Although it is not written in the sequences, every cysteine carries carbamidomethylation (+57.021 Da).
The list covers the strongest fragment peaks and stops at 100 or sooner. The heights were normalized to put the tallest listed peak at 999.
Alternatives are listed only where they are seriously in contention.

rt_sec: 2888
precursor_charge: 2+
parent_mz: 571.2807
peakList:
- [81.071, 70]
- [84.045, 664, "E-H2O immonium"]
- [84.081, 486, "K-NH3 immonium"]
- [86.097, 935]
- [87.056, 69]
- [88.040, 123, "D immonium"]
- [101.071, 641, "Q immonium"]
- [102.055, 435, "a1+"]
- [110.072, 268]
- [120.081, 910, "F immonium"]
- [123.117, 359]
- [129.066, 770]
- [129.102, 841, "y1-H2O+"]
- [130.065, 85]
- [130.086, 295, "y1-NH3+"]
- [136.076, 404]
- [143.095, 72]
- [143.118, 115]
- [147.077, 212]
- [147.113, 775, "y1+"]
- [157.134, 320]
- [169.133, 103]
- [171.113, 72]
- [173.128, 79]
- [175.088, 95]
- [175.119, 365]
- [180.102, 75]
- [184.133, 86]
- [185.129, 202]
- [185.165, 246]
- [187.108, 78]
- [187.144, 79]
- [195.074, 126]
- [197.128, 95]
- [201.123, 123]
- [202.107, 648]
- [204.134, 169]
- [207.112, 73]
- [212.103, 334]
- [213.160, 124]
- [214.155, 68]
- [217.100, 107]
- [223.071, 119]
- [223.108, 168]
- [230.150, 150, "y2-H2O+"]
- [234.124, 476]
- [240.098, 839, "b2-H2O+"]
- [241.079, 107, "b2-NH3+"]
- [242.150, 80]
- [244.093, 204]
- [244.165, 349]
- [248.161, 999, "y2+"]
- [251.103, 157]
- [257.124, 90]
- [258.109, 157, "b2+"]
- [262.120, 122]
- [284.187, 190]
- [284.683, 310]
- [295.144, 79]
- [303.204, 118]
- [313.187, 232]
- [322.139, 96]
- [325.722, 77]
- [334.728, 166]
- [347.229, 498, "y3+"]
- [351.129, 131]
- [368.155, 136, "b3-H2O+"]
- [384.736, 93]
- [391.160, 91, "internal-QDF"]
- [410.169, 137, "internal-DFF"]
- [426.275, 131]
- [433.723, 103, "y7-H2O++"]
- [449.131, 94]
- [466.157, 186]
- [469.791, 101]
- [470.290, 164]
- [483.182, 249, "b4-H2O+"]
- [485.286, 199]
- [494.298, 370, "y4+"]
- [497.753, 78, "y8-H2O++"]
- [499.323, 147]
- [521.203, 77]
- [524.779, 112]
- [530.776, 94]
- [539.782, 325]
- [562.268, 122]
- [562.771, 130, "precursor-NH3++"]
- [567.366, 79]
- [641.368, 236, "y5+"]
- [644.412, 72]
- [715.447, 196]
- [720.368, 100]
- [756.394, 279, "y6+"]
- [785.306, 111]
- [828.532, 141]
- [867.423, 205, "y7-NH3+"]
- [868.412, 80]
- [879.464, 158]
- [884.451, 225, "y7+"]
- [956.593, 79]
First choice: EQQDFFVTK, 0.99
PTMs: none; Calculated mass: 1140.5451 Da; Explained intensity: 44%; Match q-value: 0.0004; Taxon: Ectocarpus siliculosus; Observed mass: 1140.547 Da; Stretches of unproven order: E1-Q2

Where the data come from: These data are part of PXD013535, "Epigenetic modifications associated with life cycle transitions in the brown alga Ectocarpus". The sample was obtained from Ectocarpus siliculosus. Experimental condition: strain: Ec32; material: histones from isolated nuclei; extract: acid-extracted histones, SDS-PAGE gel band, protease digest. The digest was prepared with trypsin. Setup: Q Exactive HF-X, HCD.